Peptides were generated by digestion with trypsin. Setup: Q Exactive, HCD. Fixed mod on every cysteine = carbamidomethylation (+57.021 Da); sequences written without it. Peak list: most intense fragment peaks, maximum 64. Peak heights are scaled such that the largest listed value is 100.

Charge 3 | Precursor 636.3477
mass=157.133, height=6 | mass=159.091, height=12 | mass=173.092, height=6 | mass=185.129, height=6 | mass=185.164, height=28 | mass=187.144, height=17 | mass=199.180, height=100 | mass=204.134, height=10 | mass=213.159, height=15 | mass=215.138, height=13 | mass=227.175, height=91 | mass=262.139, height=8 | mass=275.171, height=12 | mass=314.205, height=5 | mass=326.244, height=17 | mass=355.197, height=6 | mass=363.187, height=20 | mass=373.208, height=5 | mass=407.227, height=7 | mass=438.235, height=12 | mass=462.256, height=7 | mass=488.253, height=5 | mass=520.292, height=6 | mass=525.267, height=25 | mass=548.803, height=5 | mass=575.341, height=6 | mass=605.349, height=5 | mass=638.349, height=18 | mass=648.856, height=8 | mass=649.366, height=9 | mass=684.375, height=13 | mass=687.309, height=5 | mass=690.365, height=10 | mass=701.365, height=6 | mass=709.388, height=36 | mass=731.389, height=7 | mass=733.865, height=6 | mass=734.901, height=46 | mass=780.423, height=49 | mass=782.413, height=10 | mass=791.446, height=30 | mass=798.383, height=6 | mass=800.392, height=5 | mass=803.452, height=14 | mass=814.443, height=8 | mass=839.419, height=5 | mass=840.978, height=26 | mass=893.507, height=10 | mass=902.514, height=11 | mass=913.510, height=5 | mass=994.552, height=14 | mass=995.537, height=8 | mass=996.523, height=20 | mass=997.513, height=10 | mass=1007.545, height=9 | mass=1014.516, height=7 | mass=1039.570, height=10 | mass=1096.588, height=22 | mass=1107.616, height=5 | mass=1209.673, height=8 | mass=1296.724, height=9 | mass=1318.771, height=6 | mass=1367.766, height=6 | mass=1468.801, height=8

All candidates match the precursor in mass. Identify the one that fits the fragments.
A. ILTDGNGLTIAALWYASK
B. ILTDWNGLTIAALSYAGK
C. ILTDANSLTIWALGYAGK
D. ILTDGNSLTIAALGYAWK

B: ILTDWNGLTIAALSYAGK.

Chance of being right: 99%
Ion assignments: y2 (204.13), y3 (275.17), y4 (438.24), y5 (525.27), y6 (638.35), y7 (709.39), y7 2+ (355.20), y8 (780.42), y9 (893.51), y10 (994.55), b2 (227.18), b7 (800.39), b9 (1014.52), a2 (199.18), int. IA-CO (157.13), int. IA (185.13), int. LT-CO (187.14), int. LT (215.14), W immonium (159.09)